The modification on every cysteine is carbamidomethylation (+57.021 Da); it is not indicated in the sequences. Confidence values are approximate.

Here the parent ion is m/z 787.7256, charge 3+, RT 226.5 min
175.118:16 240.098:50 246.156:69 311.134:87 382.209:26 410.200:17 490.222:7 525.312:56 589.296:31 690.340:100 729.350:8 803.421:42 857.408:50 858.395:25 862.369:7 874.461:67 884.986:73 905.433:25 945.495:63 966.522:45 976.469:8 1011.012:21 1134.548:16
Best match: [Gln->pyro-Glu]-QLYGGQVLGQSLSAASQTVEDAR
Conf.: probable, 90%
Close rivals: -
Mods: cyclisation to pyroglutamate on the N-terminus; Formula: C100H161N29O37; Calculated mass: 2360.1608 Da; Explained intensity: 31%; Cleavages seen: 9 of 22; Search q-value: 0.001; Species: Pseudomonas putida; Precursor neutral mass: 2360.155 Da; Order not fixed by the main ion series: Q1-V7, L8-L12, S13-A14, S16-Q17, E20-D21
Matched peaks:
175.118 16 y1
240.098 50 ?
246.156 69 y2
311.134 87 ?
382.209 26 ?
410.200 17 ?
490.222 7 y4
525.312 56 ?
589.296 31 y5
690.340 100 y6
729.350 8 b7
803.421 42 ?
857.408 50 ?
858.395 25 ?
862.369 7 ?
874.461 67 ?
884.986 73 ?
905.433 25 y8
945.495 63 ?
966.522 45 ?
976.469 8 y9
1011.012 21 ?
1134.548 16 y11

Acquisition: This one is from Pseudomonas putida KT2440. Sample conditions: strain: PaW85 (KT2440 isogenic); material: whole cells; genotype: rluA deletion; medium: M9 glucose + casamino acids; time: mid-log phase. Protease for the digest: trypsin. Data acquired on LTQ Orbitrap XL.